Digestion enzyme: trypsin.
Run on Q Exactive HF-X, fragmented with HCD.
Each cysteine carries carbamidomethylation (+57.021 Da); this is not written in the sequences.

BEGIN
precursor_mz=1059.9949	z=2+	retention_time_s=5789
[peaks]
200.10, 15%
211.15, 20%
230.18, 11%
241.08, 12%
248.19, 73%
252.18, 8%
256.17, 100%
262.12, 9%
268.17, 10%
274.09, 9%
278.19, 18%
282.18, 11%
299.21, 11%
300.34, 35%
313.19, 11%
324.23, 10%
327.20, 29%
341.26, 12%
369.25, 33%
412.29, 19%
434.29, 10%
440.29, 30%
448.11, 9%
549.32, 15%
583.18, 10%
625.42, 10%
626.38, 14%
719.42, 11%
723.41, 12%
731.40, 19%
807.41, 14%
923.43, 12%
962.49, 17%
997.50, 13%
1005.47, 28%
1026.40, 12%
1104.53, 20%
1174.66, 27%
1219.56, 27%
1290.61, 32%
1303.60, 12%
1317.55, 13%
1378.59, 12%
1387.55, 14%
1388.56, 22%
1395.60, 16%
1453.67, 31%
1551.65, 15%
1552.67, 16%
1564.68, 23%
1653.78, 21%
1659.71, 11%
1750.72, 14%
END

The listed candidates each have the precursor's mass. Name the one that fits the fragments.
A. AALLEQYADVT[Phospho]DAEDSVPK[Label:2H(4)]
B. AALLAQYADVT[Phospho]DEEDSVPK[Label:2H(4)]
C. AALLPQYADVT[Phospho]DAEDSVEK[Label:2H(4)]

Answer: B

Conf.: 99%
Annotated peaks:
200.10: int AQ
230.18: y2-H2O
248.19: y2
256.17: b3
313.19: int LAQ
341.26: a4
369.25: b4
412.29: a5
434.29: y4
440.29: b5
549.32: y5
731.40: b7
807.41: y7
1005.47: y9-H3PO4
1104.53: y10-H3PO4
1219.56: y11-H3PO4
1290.61: y12-H3PO4
1317.55: y11
1388.56: y12
1453.67: y13-H3PO4
1551.65: y13
1552.67: b14-H2O
1750.72: y15